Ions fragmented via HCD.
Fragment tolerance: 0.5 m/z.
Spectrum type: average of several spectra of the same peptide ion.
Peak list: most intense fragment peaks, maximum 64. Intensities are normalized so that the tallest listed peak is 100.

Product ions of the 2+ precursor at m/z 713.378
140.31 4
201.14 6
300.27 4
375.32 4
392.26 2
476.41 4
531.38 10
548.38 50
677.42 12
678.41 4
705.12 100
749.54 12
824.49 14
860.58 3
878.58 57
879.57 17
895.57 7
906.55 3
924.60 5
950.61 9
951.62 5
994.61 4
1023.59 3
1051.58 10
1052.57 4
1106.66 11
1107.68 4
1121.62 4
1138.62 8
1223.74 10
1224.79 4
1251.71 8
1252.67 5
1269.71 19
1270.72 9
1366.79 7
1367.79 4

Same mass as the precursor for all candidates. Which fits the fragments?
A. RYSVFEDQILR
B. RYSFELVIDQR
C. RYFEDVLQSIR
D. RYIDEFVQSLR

The answer is D. Number of matched b and y ions: 4 for A, 5 for B, 6 for C and 11 for D.

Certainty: 0.99
Interpreted peaks: y3 at 375.32, b4-NH3 at 531.38, b4 at 548.38, b5 at 677.42, b5 isotope at 678.41, y6 at 749.54, b6 at 824.49, y7-H2O at 860.58, y7 at 878.58, y7 isotope at 879.57, a7 at 895.57, b7-NH3 at 906.55, a8 at 1023.59, b8 at 1051.58, b8 isotope at 1052.57, y9 at 1106.66, y9 isotope at 1107.68, b9-NH3 at 1121.62, b9 at 1138.62, a10 at 1223.74, b10 at 1251.71, y10 at 1269.71, y10 isotope at 1270.72